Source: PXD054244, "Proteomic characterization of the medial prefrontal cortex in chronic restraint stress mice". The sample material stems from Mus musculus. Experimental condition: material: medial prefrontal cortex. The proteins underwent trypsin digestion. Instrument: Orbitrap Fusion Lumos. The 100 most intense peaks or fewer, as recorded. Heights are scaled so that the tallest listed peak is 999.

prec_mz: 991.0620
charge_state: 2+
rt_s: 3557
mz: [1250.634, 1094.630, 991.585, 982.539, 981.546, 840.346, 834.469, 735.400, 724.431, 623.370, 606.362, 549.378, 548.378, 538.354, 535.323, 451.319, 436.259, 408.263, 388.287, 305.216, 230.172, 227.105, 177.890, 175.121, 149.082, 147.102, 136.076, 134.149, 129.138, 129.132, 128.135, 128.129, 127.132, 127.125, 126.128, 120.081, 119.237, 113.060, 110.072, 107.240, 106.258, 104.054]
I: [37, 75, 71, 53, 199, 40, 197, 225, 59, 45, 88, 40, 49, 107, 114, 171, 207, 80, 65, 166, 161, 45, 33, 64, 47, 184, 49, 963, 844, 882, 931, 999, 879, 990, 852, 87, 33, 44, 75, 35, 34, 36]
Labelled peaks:
mz,ion
451.32,y1 +K[TMTpro]
538.35,y2 +S
724.43,y3 +W
436.26,b1 +[TMTpro]-M
535.32,b2 +V
606.36,b3 +A
735.40,b4 +E
834.47,b5 +V
981.55,b6 +F
1094.63,b7 +I
408.26,a1
104.05,imm. M
120.08,imm. F
136.08,imm. Y
305.22,intact tag
126.13,reporter ion
127.13,reporter ion
127.13,reporter ion
128.13,reporter ion
128.14,reporter ion
129.13,reporter ion
129.14,reporter ion
134.15,reporter ion
Interpretation: [TMTpro]-MVAEVFIYWSK[TMTpro] - very high
Error: +2.8 ppm; Intensity explained: 89%; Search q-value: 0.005; Protein match: Ryanodine receptor 2 (Ryr2, E9Q401); Observed mass: 1980.109 Da; Residues whose order the peaks leave open: none